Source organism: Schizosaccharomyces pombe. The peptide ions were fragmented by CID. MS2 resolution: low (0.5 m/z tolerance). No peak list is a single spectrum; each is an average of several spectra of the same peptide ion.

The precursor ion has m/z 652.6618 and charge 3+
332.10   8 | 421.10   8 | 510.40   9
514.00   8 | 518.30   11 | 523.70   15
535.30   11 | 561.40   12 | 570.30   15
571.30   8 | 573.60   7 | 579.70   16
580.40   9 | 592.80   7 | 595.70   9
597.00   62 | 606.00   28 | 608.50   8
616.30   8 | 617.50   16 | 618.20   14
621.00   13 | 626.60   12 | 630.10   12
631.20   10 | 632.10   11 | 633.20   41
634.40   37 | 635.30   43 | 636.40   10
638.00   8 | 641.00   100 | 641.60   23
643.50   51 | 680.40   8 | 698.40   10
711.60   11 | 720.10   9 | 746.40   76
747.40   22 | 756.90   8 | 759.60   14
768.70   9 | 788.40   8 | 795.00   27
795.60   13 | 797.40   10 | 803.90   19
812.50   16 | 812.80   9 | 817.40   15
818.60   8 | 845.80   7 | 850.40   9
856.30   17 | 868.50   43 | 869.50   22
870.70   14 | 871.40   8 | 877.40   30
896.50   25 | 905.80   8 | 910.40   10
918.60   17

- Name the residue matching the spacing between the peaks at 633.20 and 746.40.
  The difference is 113.20, which corresponds to leucine or isoleucine (L/I), residue mass 113.08.

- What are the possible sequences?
  DSFANYVIQTALDNASVK
Conf.: almost certain

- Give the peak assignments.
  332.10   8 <b3-H2O> | 421.10   8 <b4> | 510.40   9 <none>
514.00   8 <none> | 518.30   11 <y5> | 523.70   15 <y10^2+>
535.30   11 <b5> | 561.40   12 <none> | 570.30   15 <b10^2+>
571.30   8 <none> | 573.60   7 <none> | 579.70   16 <none>
580.40   9 <y11^2+> | 592.80   7 <none> | 595.70   9 <none>
597.00   62 <b11-H2O^2+> | 606.00   28 <b11^2+> | 608.50   8 <none>
616.30   8 <y6-NH3> | 617.50   16 <none> | 618.20   14 <none>
621.00   13 <none> | 626.60   12 <none> | 630.10   12 <y12^2+>
631.20   10 <none> | 632.10   11 <none> | 633.20   41 <y6>
634.40   37 <none> | 635.30   43 <none> | 636.40   10 <none>
638.00   8 <none> | 641.00   100 <none> | 641.60   23 <none>
643.50   51 <none> | 680.40   8 <b6-H2O> | 698.40   10 <b6>
711.60   11 <y13^2+> | 720.10   9 <b13^2+> | 746.40   76 <y7>
747.40   22 <y7 iso1> | 756.90   8 <none> | 759.60   14 <none>
768.70   9 <y14^2+> | 788.40   8 <none> | 795.00   27 <none>
795.60   13 <none> | 797.40   10 <b7> | 803.90   19 <none>
812.50   16 <b15^2+> | 812.80   9 <none> | 817.40   15 <y8>
818.60   8 <y8 iso1> | 845.80   7 <none> | 850.40   9 <none>
856.30   17 <none> | 868.50   43 <none> | 869.50   22 <none>
870.70   14 <none> | 871.40   8 <none> | 877.40   30 <y16^2+>
896.50   25 <none> | 905.80   8 <b17^2+> | 910.40   10 <b8>
918.60   17 <y9>